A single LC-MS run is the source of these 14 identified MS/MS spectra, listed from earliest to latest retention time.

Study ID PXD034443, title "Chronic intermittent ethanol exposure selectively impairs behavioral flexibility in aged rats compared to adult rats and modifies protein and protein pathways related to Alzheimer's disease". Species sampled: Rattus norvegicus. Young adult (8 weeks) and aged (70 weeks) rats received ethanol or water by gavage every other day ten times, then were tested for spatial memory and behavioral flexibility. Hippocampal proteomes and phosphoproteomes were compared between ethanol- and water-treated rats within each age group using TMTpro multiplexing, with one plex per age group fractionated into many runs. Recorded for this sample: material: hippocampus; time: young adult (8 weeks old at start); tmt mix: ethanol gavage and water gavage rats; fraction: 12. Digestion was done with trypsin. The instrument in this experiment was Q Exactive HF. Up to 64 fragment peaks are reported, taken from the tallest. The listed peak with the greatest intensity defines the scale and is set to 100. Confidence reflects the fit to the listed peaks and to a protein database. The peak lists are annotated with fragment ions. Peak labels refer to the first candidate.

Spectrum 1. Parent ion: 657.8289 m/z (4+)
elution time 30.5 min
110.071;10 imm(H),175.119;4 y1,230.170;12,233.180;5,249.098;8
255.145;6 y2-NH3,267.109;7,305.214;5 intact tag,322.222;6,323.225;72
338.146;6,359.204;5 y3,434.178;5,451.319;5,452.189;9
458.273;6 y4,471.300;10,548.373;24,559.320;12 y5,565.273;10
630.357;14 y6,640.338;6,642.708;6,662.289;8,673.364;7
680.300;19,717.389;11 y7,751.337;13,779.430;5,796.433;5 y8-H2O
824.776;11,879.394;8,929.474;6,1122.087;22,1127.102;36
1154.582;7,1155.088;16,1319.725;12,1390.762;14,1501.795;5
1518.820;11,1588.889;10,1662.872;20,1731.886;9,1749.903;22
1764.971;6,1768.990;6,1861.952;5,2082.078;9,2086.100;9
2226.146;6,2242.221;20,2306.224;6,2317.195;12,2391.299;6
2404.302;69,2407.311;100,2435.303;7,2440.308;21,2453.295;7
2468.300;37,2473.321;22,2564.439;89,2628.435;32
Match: (tmtpro)-EHANIDAQSGSQASNPSATVSPR
ID confidence: 0.90
Formula: C101[13C]7H175N33[15N]2O41; Precursor mass error: +0.2 ppm; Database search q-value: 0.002

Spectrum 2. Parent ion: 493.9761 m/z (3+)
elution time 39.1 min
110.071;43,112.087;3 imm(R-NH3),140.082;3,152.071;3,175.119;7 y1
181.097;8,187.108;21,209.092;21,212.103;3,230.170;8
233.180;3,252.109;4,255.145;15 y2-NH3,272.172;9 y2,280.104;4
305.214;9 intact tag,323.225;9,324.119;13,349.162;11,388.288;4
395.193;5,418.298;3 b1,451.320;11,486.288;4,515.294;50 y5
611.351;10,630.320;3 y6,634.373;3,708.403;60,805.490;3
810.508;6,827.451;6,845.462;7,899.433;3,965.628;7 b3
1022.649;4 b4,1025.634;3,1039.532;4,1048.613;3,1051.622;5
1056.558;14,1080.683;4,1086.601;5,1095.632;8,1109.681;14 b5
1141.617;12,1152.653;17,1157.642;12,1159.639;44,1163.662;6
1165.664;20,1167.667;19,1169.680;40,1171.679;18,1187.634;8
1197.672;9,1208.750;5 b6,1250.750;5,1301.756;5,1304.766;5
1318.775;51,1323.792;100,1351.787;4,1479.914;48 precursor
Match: (tmtpro)-LK(tmtpro)DGSVPR
ID confidence: 0.90
Formula: C53[13C]14H116N14[15N]4O18; Precursor mass error: -0.1 ppm; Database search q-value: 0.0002

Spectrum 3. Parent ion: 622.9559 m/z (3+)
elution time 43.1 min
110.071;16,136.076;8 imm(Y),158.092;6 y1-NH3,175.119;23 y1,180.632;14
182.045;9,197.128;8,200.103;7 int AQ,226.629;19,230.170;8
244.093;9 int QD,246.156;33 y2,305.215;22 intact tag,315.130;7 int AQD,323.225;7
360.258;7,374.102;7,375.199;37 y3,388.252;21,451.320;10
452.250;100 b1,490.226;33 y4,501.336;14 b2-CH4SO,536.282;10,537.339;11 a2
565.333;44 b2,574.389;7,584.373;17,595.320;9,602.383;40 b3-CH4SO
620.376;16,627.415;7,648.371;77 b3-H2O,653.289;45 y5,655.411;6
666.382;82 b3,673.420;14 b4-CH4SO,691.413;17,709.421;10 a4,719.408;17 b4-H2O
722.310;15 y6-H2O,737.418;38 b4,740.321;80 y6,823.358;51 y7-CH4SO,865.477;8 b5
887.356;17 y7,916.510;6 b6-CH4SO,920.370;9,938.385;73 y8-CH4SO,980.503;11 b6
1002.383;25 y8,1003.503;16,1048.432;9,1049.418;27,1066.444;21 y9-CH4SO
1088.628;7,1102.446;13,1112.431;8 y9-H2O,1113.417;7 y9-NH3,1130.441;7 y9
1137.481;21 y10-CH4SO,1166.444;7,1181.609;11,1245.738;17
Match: (tmtpro)-M(ox)LTAQDM(ox)SYDEAR
ID confidence: 0.99
Formula: C70[13C]7H124N18[15N]2O29S2; Precursor mass error: -0.1 ppm; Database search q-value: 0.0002

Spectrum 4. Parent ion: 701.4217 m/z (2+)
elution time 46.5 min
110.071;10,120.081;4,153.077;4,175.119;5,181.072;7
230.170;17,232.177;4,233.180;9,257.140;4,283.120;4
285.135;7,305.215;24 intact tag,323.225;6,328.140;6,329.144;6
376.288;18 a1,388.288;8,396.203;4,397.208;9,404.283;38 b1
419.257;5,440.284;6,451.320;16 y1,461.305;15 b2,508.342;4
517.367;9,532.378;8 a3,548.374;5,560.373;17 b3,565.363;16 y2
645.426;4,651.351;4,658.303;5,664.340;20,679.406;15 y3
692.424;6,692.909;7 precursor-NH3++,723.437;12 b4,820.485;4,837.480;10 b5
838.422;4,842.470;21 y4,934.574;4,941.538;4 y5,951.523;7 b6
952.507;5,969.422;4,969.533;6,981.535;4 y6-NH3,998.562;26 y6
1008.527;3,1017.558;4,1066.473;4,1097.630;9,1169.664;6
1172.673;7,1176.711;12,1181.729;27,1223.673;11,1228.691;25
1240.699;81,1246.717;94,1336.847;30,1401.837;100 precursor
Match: (tmtpro)-VGVYNNK(tmtpro)
ID confidence: 0.99
Formula: C51[13C]14H106N12[15N]4O17; Precursor mass error: +1.1 ppm; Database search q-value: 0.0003

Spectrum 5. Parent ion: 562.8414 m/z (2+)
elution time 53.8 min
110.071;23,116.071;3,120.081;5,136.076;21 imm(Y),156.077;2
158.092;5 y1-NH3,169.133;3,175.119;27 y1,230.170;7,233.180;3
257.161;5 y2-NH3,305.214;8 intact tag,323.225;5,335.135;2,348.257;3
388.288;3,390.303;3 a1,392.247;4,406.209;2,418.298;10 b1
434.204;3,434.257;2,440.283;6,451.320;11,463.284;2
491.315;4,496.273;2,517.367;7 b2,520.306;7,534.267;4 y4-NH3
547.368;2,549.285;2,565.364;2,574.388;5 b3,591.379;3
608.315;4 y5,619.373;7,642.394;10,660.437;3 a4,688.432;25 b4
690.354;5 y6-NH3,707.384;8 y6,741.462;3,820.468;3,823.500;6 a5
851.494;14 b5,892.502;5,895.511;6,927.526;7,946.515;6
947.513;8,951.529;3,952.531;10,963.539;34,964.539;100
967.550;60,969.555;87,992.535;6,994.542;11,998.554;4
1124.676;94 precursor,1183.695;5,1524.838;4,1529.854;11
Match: (tmtpro)-LVGNYVR
ID confidence: 0.99
Formula: C45[13C]7H86N12[15N]2O13; Precursor mass error: +0.7 ppm; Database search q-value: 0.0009

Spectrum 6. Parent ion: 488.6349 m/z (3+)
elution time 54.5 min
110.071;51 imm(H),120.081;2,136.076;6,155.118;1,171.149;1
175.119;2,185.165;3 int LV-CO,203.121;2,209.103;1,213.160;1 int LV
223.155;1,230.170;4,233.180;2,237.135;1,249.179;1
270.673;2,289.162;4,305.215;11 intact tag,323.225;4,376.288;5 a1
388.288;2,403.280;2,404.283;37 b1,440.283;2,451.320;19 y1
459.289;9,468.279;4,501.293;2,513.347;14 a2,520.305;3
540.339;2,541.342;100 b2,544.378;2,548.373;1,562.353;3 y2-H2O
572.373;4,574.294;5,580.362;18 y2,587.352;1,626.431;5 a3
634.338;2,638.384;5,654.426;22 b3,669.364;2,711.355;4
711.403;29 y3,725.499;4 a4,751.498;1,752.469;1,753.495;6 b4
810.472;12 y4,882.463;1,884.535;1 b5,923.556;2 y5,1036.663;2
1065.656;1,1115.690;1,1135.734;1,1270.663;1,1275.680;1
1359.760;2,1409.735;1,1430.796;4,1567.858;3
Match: (tmtpro)-VHLVMEK(tmtpro)
ID confidence: 0.99
Formula: C54[13C]14H116N12[15N]4O16S; Precursor mass error: +0.1 ppm; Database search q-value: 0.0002

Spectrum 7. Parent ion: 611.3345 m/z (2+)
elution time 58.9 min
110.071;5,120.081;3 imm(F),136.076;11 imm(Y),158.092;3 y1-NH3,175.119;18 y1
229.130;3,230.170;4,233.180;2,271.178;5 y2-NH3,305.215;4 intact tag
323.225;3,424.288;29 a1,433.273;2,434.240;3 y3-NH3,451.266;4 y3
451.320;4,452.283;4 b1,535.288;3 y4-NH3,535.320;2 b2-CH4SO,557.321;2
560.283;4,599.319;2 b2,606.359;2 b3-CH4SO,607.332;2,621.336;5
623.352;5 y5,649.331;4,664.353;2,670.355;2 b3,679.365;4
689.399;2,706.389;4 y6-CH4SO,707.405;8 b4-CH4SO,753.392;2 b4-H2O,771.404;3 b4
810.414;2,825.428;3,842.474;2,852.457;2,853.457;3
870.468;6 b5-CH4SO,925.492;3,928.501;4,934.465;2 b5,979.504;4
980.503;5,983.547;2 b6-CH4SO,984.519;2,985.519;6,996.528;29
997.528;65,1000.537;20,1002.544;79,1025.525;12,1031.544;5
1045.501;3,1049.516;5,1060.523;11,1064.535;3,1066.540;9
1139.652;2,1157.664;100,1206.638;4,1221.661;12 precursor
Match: (tmtpro)-FM(ox)ATYLR
ID confidence: 0.99
Formula: C50[13C]7H89N11[15N]2O14S; Precursor mass error: -0.3 ppm; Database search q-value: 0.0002

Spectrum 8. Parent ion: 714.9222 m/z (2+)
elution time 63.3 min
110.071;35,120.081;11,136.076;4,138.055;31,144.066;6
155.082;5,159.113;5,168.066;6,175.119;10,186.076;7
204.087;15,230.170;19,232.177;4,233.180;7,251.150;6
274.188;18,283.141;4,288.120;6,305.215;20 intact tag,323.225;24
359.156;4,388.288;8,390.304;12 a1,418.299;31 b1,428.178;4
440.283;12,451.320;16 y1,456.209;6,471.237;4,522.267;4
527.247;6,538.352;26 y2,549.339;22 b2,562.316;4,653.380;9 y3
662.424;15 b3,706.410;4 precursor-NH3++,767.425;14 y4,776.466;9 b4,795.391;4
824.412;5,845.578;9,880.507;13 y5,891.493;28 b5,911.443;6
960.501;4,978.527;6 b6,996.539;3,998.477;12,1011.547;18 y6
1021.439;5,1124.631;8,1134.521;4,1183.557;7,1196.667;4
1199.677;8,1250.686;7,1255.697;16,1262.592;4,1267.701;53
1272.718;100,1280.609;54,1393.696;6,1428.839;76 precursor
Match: (tmtpro)-LMLNDSK(tmtpro)
ID confidence: 0.99
Formula: C50[13C]14H111N11[15N]4O18S; Precursor mass error: -0.3 ppm; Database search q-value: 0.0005

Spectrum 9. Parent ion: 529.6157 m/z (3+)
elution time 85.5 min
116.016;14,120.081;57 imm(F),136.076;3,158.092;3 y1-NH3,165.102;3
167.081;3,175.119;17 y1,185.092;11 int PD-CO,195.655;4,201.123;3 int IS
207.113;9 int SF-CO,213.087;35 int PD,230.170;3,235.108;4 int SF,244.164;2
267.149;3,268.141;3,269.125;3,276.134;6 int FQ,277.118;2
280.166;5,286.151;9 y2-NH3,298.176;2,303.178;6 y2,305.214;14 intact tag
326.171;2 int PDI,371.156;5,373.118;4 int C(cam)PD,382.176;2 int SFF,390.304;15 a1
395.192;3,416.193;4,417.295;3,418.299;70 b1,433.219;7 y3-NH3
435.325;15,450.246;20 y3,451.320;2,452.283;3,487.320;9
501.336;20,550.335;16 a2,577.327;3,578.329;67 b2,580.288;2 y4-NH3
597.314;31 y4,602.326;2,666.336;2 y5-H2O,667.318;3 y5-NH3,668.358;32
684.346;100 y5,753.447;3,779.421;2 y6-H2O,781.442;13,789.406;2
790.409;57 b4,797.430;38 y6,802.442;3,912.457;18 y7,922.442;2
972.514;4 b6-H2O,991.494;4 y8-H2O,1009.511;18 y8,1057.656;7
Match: (tmtpro)-LC(cam)PDISFFQR
ID confidence: 0.99
Formula: C66[13C]7H112N16[15N]2O19S; Precursor mass error: +0.3 ppm; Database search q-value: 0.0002

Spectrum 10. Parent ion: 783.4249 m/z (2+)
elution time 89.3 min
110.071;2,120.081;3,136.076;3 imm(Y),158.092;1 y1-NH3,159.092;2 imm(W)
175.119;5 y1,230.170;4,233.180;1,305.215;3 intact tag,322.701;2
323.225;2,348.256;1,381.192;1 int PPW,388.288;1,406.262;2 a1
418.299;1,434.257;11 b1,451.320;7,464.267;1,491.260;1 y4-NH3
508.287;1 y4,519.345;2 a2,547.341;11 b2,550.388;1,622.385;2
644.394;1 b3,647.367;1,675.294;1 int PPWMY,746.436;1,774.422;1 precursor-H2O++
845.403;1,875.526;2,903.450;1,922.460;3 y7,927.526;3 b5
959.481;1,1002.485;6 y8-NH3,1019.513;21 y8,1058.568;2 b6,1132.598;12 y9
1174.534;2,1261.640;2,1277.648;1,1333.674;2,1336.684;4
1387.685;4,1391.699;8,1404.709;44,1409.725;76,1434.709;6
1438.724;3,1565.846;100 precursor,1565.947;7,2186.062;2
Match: (tmtpro)-ELPPWMYGLR
ID confidence: 0.99
Formula: C68[13C]7H113N15[15N]2O17S; Precursor mass error: -2.8 ppm; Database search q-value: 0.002

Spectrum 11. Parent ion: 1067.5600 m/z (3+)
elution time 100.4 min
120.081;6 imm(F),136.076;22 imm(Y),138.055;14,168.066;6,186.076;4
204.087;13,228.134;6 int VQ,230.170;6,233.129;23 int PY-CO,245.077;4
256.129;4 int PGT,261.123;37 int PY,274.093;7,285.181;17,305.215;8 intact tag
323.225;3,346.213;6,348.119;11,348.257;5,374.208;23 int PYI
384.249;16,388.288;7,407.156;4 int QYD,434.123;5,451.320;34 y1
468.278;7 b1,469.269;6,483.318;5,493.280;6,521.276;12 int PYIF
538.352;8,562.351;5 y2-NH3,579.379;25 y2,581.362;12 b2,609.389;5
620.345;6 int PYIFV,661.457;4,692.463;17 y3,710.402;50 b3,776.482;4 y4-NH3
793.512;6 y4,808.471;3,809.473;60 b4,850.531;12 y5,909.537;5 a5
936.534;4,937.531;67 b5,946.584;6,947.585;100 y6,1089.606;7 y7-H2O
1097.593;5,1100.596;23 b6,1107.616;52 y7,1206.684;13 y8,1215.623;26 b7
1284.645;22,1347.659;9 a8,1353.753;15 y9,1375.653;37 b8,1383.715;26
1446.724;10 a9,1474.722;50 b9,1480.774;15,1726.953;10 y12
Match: (tmtpro)-YLEVQYDC(cam)VPYIFVC(cam)PGTLQK(tmtpro)
ID confidence: 0.99
Formula: C136[13C]14H228N28[15N]4O40S2; Precursor mass error: -0.0 ppm; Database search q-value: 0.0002

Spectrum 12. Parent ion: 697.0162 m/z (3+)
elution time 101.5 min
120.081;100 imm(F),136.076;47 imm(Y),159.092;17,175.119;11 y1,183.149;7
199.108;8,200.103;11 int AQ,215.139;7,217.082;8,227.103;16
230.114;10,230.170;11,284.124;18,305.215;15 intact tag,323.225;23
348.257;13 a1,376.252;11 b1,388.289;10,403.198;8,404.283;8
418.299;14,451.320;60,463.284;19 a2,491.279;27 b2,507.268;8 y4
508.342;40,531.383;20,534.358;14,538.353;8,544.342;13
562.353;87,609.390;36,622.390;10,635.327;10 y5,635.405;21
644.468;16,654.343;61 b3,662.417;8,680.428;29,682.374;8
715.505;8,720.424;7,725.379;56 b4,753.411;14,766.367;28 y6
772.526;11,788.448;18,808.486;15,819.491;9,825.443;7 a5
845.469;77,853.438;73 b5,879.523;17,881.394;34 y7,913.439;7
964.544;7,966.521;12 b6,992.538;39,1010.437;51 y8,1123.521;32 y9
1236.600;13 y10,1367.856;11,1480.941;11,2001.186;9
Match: (tmtpro)-ADYAQLLEDMQNAFR
ID confidence: 0.99
Formula: C85[13C]7H142N22[15N]2O29S; Precursor mass error: -0.1 ppm; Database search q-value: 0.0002

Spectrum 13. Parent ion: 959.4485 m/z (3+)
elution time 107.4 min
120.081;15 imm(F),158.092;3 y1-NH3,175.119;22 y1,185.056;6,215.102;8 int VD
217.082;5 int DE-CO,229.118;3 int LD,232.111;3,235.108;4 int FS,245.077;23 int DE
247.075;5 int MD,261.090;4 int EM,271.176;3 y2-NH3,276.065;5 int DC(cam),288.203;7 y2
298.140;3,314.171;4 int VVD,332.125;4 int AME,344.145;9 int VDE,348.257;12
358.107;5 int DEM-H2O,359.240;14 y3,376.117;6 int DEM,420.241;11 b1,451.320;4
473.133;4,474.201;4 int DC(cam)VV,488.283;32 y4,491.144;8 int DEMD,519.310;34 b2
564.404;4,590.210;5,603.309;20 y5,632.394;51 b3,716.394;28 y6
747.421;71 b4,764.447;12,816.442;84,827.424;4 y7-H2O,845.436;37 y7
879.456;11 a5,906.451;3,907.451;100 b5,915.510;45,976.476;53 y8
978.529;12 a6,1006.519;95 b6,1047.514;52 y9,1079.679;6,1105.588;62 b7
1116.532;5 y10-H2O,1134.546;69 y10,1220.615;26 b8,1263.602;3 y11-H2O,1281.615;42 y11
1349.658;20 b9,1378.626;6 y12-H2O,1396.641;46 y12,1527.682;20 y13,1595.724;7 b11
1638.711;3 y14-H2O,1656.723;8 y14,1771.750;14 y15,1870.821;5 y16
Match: (tmtpro)-DVLDC(cam)VVDEMDFSAMELDEALR
ID confidence: 0.99
Formula: C115[13C]7H195N27[15N]2O44S3; Precursor mass error: -0.5 ppm; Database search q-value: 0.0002

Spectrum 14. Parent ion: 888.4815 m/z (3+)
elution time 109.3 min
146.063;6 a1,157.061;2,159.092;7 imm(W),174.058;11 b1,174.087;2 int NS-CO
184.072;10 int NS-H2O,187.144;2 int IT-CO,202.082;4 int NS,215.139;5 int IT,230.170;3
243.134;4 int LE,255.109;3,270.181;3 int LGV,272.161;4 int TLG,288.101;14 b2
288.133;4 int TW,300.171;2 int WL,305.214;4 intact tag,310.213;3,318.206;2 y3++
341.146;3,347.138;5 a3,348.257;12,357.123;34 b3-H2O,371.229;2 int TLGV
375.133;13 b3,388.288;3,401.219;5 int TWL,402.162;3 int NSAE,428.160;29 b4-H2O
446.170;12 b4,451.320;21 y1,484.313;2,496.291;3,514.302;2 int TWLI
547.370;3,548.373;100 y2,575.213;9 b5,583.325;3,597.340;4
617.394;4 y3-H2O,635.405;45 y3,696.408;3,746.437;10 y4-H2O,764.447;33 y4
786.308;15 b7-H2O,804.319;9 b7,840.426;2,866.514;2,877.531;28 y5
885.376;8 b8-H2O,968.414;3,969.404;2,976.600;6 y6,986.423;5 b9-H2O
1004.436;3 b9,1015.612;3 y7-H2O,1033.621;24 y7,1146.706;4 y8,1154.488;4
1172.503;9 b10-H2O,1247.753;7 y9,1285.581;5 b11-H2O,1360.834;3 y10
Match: (ac)-MNSAEQTVTWLITLGVLESPK(tmtpro)
ID confidence: 0.99
Formula: C113[13C]7H196N26[15N]2O37S; Precursor mass error: +0.5 ppm; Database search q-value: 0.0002